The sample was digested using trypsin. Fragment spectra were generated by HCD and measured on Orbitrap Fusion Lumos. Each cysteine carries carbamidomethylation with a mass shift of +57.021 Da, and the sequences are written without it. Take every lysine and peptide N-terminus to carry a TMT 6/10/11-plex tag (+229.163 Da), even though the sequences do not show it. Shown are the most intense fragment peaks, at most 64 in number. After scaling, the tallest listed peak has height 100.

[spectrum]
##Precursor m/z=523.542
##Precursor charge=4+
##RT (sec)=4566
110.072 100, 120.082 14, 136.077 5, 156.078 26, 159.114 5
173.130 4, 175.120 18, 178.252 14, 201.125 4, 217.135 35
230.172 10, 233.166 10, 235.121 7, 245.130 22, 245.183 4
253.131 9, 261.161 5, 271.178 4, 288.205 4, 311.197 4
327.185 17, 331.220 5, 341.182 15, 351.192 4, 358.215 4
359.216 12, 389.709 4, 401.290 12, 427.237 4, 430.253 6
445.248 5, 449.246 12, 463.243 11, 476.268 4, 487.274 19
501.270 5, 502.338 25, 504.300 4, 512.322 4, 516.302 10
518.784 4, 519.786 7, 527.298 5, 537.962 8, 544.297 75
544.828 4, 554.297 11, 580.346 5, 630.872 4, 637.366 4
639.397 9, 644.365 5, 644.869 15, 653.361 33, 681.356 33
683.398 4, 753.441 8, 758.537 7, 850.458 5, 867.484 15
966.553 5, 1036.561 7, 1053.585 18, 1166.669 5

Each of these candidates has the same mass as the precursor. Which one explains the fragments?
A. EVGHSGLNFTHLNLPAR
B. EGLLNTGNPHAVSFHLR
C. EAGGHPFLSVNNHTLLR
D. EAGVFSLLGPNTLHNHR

Answer C: EAGGHPFLSVNNHTLLR.

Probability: 99%
Fragment ions: 110.072 (imm. H); 120.082 (imm. F); 173.130 (int LS-28); 175.120 (y1); 201.125 (int LS); 217.135 (int PF-28); 230.172 (tag ion); 233.166 (int FL-28); 235.121 (int HP); 245.130 (int PF); 261.161 (int FL); 271.178 (y2-17); 288.205 (y2); 311.197 (y5-18(2+)); 331.220 (a1); 341.182 (b5(2+)); 358.215 (int PFL); 359.216 (b1); 389.709 (b6(2+)); 401.290 (y3); 430.253 (b2); 445.248 (int PFLS); 463.243 (b7(2+)); 487.274 (b3); 502.338 (y4); 516.302 (a4); 518.784 (y9-17(2+)); 519.786 (b8(2+)); 527.298 (y9(2+)); 544.297 (b4); 554.297 (b9-18(2+)); 639.397 (y5); 653.361 (a5); 681.356 (b5); 753.441 (y6); 850.458 (y7-17); 867.484 (y7); 966.553 (y8); 1036.561 (y9-17); 1053.585 (y9); 1166.669 (y10)